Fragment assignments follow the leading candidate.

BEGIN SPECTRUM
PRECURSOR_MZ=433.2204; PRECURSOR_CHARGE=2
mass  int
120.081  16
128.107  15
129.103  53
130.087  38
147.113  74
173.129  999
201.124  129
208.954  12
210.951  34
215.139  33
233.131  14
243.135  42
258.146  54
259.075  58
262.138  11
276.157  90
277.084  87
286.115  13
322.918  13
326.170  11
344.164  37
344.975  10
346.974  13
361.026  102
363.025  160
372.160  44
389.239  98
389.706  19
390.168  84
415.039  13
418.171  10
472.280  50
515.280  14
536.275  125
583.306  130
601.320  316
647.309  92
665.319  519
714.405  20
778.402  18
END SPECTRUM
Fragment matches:
147.113,y1
276.157,y2
389.239,y3
536.275,y4
665.319,y5
778.402,y6
389.706,y6^2
201.124,b2
129.103,y1-H2O
130.087,y1-NH3
258.146,y2-H2O
472.280,y4-CH4SO
601.320,y5-CH4SO
647.309,y5-H2O
714.405,y6-CH4SO
173.129,a2
215.139,internal LE-CO
243.135,internal LE
259.075,internal EM[Oxidation]-H2O
277.084,internal EM[Oxidation]
372.160,internal LEM[Oxidation]-H2O
390.168,internal LEM[Oxidation]
Peptide call: SLEM[Oxidation]IEK - secure, 99%
Modifications: oxidation on M4; Chemical formula: C36H64N8O14S; Calculated monoisotopic mass: 864.4263 Da; Bonds covered: 6 of 6; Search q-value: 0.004; Precursor neutral mass: 864.426 Da; Stretches of unproven order: none

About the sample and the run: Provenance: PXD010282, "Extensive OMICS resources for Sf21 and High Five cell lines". Organisms in this study: Spodoptera frugiperda and Trichoplusia ni. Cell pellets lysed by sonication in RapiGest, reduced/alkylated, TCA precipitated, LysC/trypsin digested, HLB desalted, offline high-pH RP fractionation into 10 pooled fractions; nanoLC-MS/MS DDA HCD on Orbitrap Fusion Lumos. Sample conditions: strain: High Five; material: cells; extract: tryptic peptides, high pH reversed-phase prefractionated; method: MaxQuant Andromeda peak list, HCD FTMS. Digestion protease: trypsin. Multiply charged fragments may be listed at their singly charged m/z, since the data were charge-deconvoluted.